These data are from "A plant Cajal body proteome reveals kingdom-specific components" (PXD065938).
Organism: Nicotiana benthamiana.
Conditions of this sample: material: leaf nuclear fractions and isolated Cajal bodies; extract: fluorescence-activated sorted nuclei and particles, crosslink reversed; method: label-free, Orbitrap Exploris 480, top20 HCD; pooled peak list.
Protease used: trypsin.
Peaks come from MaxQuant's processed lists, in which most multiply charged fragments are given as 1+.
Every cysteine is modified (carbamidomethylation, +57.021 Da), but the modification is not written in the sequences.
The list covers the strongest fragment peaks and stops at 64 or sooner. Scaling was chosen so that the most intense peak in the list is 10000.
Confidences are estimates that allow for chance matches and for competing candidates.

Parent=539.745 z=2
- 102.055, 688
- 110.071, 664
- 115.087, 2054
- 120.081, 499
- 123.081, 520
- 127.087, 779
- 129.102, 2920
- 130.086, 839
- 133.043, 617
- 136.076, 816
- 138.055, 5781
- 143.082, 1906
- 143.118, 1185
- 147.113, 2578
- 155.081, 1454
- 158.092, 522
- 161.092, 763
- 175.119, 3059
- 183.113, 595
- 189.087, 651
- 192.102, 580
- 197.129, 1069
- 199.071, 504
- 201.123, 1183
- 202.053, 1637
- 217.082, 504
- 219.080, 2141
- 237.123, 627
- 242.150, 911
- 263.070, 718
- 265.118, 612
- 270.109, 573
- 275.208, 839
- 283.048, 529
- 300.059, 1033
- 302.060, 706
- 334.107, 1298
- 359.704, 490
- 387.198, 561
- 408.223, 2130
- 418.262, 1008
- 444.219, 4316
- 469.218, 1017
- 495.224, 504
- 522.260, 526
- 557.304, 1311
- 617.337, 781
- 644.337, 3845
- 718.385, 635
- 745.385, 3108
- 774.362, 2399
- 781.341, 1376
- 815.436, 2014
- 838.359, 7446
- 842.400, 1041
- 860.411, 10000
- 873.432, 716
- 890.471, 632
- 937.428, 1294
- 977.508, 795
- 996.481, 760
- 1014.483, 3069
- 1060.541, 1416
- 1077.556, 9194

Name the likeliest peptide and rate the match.
AM(+15.99)DTSLGPDR
Certainty: 0.99

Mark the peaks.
{"b_2-CH4SO+": 155.081, "y_1-NH3+": 158.092, "y_1+": 175.119, "b_2+": 219.080, "b_3-CH4SO+": 270.109, "b_3+": 334.107, "y_3+": 387.198, "y_4+": 444.219, "y_9-H2O++": 495.224, "y_5+": 557.304, "y_6+": 644.337, "y_7+": 745.385, "y_8-H2O+": 842.400, "y_8+": 860.411}

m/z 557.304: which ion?
The ion y_5+ gives the peak at m/z 557.304; it corresponds to the last 5 residues (LGPDR), charge 1+.